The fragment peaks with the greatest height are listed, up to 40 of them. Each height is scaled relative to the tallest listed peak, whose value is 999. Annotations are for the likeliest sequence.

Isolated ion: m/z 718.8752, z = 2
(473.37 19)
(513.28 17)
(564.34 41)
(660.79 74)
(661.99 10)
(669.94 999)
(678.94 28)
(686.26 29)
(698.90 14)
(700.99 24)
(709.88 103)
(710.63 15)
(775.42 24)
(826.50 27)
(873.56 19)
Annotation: 669.94 precursor-H3PO4++, 709.88 precursor-H2O++, 564.34 y3, 826.50 y5, 775.42 b5-H3PO4, 513.28 b3-H3PO4
Best match: (tmt)-TLS(ph)FDTSK(tmt)
Match confidence: 60%
Alternative assignments: (tmt)-T(ph)LSFDTSK(tmt) 30%
These differ only in where the modification sits.
Source protein: Rab11 family-interacting protein 2 (Rab11fip2, G3XA57)
Position in protein: 275-282

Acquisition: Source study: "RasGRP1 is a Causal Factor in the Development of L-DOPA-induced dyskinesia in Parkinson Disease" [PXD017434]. organism=Mus musculus. The study asks how striatal RasGRP1 contributes to L-DOPA-induced dyskinesia in a 6-hydroxydopamine lesioned mouse model of Parkinson disease. Striatum from wild type and RasGRP1 knockout mice treated with L-DOPA was analysed by TMT-labelled phosphoproteomics, with both genotypes multiplexed in each plex. Protease for the digest: trypsin. These are CID spectra acquired on Orbitrap Fusion. Fragment m/z values are accurate only to about 0.5.